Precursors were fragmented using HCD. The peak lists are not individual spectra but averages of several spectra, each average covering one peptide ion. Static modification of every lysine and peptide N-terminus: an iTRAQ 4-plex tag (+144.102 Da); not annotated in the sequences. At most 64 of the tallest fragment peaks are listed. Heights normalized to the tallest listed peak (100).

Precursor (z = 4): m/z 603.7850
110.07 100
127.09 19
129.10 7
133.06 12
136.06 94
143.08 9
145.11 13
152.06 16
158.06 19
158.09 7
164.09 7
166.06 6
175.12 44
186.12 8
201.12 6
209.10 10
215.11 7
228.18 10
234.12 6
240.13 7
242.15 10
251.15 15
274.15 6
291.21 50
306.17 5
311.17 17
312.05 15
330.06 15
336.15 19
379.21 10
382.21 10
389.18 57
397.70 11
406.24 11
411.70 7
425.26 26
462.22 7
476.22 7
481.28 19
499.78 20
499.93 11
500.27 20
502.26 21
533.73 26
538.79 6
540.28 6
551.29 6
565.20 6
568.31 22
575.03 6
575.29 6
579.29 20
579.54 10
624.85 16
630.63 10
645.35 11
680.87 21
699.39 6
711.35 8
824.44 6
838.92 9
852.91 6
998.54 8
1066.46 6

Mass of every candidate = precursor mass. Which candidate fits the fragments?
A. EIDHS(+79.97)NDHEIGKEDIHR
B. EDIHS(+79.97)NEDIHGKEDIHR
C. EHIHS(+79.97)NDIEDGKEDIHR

B
Totals of matched b and y ions: 7 for A, 11 for B and 6 for C.

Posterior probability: 99%
Labelled peaks: [(110.07, "immonium H"), (145.11, "tag ion"), (158.09, "y(1)-NH3"), (175.12, "y(1)"), (251.15, "internal IH"), (274.15, "b(1)"), (379.21, "y(8) 3+"), (389.18, "b(2)"), (411.70, "b(6)-H3PO4 2+"), (425.26, "y(3)"), (476.22, "b(7)-H3PO4 2+"), (499.78, "y(7) 2+"), (500.27, "y(7) 2+ 13C"), (502.26, "b(3)"), (533.73, "b(8)-H3PO4 2+"), (540.28, "y(4)"), (568.31, "y(8) 2+"), (579.29, "precursor-H3PO4 4+"), (579.54, "precursor-H3PO4 4+ 13C"), (624.85, "y(9) 2+"), (998.54, "y(7)"), (1066.46, "b(8)-H3PO4")]